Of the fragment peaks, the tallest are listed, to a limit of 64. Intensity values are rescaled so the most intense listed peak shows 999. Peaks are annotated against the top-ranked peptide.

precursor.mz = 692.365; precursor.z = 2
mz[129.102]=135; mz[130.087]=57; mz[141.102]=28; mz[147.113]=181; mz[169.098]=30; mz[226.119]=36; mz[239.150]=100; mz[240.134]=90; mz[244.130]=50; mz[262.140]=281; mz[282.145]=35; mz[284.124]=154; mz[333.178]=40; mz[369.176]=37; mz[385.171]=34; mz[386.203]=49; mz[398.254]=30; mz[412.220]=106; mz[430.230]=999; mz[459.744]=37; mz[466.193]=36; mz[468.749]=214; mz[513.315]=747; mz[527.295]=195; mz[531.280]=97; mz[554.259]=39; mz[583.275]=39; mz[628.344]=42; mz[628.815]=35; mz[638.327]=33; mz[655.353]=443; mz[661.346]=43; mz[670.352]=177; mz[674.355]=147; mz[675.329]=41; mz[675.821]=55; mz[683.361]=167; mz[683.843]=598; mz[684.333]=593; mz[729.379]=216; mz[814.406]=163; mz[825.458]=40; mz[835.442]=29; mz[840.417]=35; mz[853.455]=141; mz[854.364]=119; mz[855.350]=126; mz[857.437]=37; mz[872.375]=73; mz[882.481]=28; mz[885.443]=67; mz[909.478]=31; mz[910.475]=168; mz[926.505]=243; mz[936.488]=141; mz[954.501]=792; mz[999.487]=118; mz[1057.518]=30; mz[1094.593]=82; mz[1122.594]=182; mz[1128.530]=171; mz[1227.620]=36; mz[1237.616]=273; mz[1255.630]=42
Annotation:
y1-H2O 129.102
y1-NH3 130.087
int(PA-CO) 141.102
y1 147.113
int(PA) 169.098
int(QP) 226.119
y2-H2O 244.130
y2 262.140
int(PAD) 284.124
y3 333.178
int(TPAD) 385.171
b4 398.254
y4-H2O 412.220
y4 430.230
b9-H2O^2 468.749
b5 527.295
y5 531.280
int(PTTPAD) 583.275
b6-NH3 638.327
b6 655.353
parent-H2O^2 683.361
y7 729.379
a8 825.458
b8-H2O 835.442
y8-NH3 840.417
b8 853.455
y8 857.437
a9 926.505
b9-H2O 936.488
b9 954.501
y10 1057.518
a11 1094.593
b11 1122.594
y12 1227.620
b12 1237.616
Likeliest peptide: RAVAEQPTTPADK
Match probability: 99%
Mods: none | Calculated monoisotopic mass: 1382.7154 Da | Matched intensity: 58% | Backbone bonds with an ion: 10 of 12 | From protein: LapA family protein (JH395_06525, A0A0G9GQ85) | Residues: 104-116 | Stretches of unproven order: A2-V3, P7-T8

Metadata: Sample details: organism: Lactiplantibacillus plantarum; strain: PCM 2675; material: extracellular vesicles; medium: MRS agar. Protein cleavage by trypsin. Recorded on Q Exactive HF.